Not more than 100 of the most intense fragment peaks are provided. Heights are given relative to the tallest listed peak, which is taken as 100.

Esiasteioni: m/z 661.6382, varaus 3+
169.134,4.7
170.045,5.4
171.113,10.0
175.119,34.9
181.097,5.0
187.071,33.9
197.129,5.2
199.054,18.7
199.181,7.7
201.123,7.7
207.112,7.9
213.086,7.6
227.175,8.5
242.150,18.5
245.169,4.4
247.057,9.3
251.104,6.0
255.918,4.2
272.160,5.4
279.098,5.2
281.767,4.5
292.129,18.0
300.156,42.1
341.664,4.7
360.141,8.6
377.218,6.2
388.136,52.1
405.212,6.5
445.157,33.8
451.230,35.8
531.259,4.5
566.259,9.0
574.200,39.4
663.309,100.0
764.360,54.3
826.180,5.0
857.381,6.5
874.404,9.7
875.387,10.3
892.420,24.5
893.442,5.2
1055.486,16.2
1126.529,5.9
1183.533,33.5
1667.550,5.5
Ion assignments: 175.119 [y1 +R]; 451.230 [y3 +FE]; 566.259 [y4 +D]; 663.309 [y5 +P]; 764.360 [y6 +T]; 892.420 [y7 +Q]; 1055.486 [y8 +Y]; 1126.529 [y9 +A]; 1183.533 [y10 +G]; 388.136 [b3 +C(pyrocam)ML]; 445.157 [b4 +G]; 574.200 [b5 +E]; 857.381 [b8 +ILG]; 874.404 [y7-H2O]; 875.387 [y7-NH3]; 247.057 [a2]; 360.141 [a3]; 171.113 [int. LG]; 187.071 [int. GE]; 199.181 [int. IL-CO]; 213.086 [int. PD]; 227.175 [int. IL]; 242.150 [int. LGA]; 292.129 [int. YQ]; 300.156 [int. LGE]; 405.212 [int. LGAY]
Rank 1: C(pyrocam)MLGEILGAYQTPDFER
Conf.: medium
Runners-up: none
Precursor neutral mass: 1981.893 Da

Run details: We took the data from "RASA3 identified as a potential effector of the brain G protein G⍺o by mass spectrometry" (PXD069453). Organism of origin: Mus musculus. Sample conditions: material: whole brain lysate immunoprecipitate; treatment: control IgG IP; extract: gel plug in-gel tryptic digest. Proteolytic enzyme: trypsin. Instrument: Q Exactive Plus, HCD.